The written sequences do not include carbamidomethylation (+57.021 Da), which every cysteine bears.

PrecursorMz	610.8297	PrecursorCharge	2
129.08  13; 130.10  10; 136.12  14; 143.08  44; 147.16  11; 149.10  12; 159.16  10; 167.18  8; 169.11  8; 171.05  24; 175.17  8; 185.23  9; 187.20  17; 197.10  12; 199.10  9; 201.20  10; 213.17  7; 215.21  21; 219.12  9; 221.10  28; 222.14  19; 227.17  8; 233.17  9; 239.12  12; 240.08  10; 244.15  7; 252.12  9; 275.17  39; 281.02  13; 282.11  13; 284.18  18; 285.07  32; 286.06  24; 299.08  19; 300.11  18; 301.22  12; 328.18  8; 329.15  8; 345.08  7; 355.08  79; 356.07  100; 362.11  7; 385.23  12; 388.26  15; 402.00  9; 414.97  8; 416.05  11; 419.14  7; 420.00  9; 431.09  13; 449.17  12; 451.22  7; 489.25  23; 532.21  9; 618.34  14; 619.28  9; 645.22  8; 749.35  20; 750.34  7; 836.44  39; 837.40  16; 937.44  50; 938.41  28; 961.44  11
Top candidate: GLITSMETIGAK
Probability: 99%
Mods: none
Calculated monoisotopic mass: 1219.6482 Da
Protein: Exocyst complex component 7 (EXOC7, Q9UPT5)
Neutral mass: 1219.645 Da
Termini: one end was not made by the enzyme
Residues the ladder does not order: G1-L2, G10-A11
Identified fragments: 129.08: y1-18, 143.08: a2, 147.16: y1, 171.05: b2, 275.17: y3, 284.18: b3, 385.23: b4, 388.26: y4, 489.25: y5, 618.34: y6, 749.35: y7, 750.34: y7 iso1, 836.44: y8, 837.40: y8 iso1, 937.44: y9, 938.41: y9 iso1

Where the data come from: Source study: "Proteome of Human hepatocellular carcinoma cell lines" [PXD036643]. In terms of species, the sample is from Homo sapiens. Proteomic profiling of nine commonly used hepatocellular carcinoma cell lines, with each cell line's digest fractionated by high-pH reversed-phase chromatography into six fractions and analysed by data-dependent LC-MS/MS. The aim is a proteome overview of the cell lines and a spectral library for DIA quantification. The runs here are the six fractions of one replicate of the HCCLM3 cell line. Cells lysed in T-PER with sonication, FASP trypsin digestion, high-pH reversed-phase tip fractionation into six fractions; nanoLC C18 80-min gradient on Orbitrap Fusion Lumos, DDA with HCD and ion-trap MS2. The sample: run type: fraction series; strain: HCCLM3; material: cultured cells; health: hepatocellular carcinoma; medium: DMEM with 10% fetal bovine serum; extract: whole-cell lysate tryptic peptides, high-pH reversed-phase fractionated; fraction: 4. The peptides result from digestion with trypsin. These are HCD spectra. Expect fragment mass errors of up to 0.5 m/z.